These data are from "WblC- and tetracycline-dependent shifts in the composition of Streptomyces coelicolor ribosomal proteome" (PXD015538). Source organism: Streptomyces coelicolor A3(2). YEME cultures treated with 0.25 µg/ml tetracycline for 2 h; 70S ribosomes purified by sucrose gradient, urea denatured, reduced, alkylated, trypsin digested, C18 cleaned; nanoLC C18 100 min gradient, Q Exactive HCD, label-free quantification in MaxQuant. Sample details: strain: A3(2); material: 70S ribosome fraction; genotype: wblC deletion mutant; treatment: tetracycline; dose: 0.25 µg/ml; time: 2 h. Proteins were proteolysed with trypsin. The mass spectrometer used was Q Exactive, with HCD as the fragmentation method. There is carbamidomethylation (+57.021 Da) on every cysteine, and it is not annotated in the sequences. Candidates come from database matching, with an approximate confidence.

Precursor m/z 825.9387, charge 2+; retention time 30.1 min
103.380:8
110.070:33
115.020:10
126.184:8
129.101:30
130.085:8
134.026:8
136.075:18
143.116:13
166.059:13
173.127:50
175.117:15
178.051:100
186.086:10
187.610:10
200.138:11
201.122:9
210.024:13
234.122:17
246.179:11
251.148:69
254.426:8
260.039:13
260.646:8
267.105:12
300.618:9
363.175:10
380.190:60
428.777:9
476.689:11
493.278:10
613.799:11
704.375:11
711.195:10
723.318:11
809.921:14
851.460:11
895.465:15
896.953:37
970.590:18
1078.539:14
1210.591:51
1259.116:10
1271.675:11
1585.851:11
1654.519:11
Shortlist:
- IHEIQTIEQANQVK - 90%
Mods: none
Precursor error: -6.6 ppm
Explained intensity: 27%
Backbone bonds with an ion: 4 of 13
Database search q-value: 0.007
Source protein: Large ribosomal subunit protein bL9 (rplI, Q9X8U5)
Protein positions: 56-69
Protein's organism: Streptomyces coelicolor
Assigned peaks:
b2 251.148
b3 380.190
H immonium 110.070
y1-H2O 129.101
y2 246.179
y11 1271.675
b4 493.278
y1-NH3 130.085